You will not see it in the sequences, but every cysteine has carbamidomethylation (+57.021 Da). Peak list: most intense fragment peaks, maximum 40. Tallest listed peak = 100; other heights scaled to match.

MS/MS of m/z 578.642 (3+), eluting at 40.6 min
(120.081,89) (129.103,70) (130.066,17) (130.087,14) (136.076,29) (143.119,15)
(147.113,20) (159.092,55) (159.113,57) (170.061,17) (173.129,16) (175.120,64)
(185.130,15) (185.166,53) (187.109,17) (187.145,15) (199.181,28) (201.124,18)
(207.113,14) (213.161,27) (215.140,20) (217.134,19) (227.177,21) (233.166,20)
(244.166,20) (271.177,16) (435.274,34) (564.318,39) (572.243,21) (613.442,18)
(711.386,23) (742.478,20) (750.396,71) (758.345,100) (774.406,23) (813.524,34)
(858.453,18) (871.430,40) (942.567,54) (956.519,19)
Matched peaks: 175.120 y1 | 435.274 y3 | 564.318 y4 | 750.396 y5 | 774.406 y12++ | 187.109 b2 | 758.345 b7 | 871.430 b8 | 271.177 y2-NH3 | 159.113 a2 | 199.181 internal LI-CO | 227.177 internal LI | 120.081 imm. F | 159.092 imm. W
Best hit: SVNGREDLIWEFLR
How sure: 99%
Modifications: none | Chemical formula: C78H120N22O23 | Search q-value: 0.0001 | Taxon: Cavia porcellus | Measured neutral mass: 1732.904 Da | Residues the ladder does not order: S1-V2, N3-D7, F12-L13

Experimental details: Organisms in this study: Rattus norvegicus and Cavia porcellus. The peptides come from proteins digested with trypsin. Tandem mass spectra were obtained on Q Exactive by means of HCD fragmentation.